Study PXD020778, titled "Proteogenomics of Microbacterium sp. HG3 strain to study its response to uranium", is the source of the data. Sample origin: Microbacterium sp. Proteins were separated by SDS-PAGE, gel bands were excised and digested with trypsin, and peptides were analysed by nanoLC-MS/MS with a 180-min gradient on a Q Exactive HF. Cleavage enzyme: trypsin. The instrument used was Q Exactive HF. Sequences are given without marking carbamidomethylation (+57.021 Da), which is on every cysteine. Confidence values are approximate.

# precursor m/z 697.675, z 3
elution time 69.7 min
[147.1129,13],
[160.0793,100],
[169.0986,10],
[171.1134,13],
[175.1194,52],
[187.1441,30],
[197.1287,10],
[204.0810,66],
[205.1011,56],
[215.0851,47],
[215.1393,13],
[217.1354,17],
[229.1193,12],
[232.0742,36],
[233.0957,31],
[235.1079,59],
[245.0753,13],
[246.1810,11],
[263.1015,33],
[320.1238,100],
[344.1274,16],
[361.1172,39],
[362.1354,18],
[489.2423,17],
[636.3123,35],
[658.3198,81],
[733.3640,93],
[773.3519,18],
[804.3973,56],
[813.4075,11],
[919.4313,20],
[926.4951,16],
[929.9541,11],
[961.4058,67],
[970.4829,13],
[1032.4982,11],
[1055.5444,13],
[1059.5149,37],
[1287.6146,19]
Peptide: MTELLDRAEIDAPFENAR (high)
Formula: C89H143N25O31S | Theoretical neutral mass: 2090.0103 Da | Cleavages seen: 9 of 17 | Order not fixed by the main ion series: M1-T2, L4-E9, E15-A17
Assigned peaks: {"y1": 175.12, "a2": 205.10, "b2-H2O": 215.09, "b2": 233.10, "b3-H2O": 344.13, "b3": 362.14, "y4": 489.24, "y5": 636.31, "y6": 733.36, "y7": 804.40, "y8": 919.43, "y16++": 929.95, "y9": 1032.50, "b9": 1059.51, "b11": 1287.61}